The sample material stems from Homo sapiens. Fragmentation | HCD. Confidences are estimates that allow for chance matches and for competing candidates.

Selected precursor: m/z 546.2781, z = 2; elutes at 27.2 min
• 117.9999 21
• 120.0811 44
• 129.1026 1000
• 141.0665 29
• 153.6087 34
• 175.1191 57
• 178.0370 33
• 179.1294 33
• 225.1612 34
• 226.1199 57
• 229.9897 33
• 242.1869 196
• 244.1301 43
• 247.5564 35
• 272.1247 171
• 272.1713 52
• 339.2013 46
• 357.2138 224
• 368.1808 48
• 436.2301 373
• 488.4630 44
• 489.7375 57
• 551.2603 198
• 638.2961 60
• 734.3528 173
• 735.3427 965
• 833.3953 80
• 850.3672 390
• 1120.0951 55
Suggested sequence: LKDPSN(+0.98)NFR
Confidence: very strong, 98%
Formula: C47H74N14O16
Theoretical neutral mass: 1090.5407 Da
Precursor error: +0.8 ppm
Share of listed intensity explained: 60%
Backbone bonds with an ion: 7 of 8
Protein match: CASP8 and FADD-like apoptosis regulator (CFLAR, O15519)
Organism: Homo sapiens
Precursor neutral mass: 1090.542 Da
Interpreted peaks: 120.0811 -> imm(F); 175.1191 -> y(1); 225.1612 -> b(2)-NH3; 242.1869 -> b(2); 244.1301 -> internal KD; 339.2013 -> b(3)-H2O; 357.2138 -> b(3); 368.1808 -> y(6) 2+; 436.2301 -> y(3); 489.7375 -> y(8) 2+; 551.2603 -> y(4); 638.2961 -> y(5); 735.3427 -> y(6); 850.3672 -> y(7)